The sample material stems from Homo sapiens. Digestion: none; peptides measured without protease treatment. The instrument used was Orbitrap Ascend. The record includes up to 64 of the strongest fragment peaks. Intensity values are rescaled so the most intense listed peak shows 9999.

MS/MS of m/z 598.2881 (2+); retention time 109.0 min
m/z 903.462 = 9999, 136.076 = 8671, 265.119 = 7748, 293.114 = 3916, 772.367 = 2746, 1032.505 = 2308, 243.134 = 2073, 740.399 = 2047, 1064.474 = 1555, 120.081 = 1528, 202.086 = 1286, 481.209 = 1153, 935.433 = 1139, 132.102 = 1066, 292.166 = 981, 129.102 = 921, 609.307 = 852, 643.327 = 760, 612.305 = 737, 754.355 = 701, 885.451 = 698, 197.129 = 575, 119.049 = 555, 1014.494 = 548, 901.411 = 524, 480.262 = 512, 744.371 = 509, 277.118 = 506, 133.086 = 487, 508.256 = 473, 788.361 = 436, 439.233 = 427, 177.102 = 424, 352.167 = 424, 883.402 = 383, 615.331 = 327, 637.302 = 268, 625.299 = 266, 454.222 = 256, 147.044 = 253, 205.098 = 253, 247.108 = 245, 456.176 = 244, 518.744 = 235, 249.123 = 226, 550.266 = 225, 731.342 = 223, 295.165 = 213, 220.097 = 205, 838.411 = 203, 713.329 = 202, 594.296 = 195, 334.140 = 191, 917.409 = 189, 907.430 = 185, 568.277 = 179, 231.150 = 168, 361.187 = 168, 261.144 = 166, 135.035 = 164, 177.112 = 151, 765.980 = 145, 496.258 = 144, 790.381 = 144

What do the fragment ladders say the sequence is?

The precursor ion (m/z 598.2881, charge 2+) has a neutral mass of 1194.562 Da.

Series: y; read from: C-terminus; start: water plus a proton (19.018):
y1 132.102: +113.084 = L/I
y2 261.144: +129.042 = E
y? 612.305: +351.161 = a stretch that the mass alone does not identify
y? 740.399: +128.094 = K
y? 903.462: +163.063 = Y
y? 1032.505: +129.043 = E
Mass difference, last y ion to MH+: 163.06 = Y

b series (read from the N-terminus; start 1.007, a proton):
b2 293.114: +292.107 = a mass that would fit E + Y
b3 456.176: +163.062 = Y
b5 731.342: +275.166 = a mass that would fit F + K
b6 788.361: +57.019 = G
b7 935.433: +147.072 = F
b8 1064.474: +129.041 = E
Delta (MH+ - H2O - last b): 113.08 = L/I

Joining the ladders at b 731.342 and y 612.305: 147.07 = F

The peptide comes out as YEYKFGFEL, calculated mass 1194.560 Da. The steps do not tell L from I, so the letters chosen there are not shown by the ladders.

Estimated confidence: 0.99
Fragment matches: 120.081 [immonium F]; 132.102 [y1]; 136.076 [immonium Y]; 177.102 [int FG-CO]; 205.098 [int FG]; 243.134 [y2-H2O]; 249.123 [int FE-CO]; 261.144 [y2]; 265.119 [a2]; 277.118 [int FE]; 292.166 [int YK]; 293.114 [b2]; 334.140 [int GFE]; 352.167 [int FGF]; 439.233 [int YKF]; 456.176 [b3]; 480.262 [int KFGF]; 481.209 [int FGFE]; 496.258 [int YKFG]; 568.277 [int EYKF]; 594.296 [y5-H2O]; 612.305 [y5]; 713.329 [b5-H2O]; 731.342 [b5]; 740.399 [y6]; 788.361 [b6]; 885.451 [y7-H2O]; 903.462 [y7]; 907.430 [a7]; 935.433 [b7]; 1014.494 [y8-H2O]; 1032.505 [y8]; 1064.474 [b8]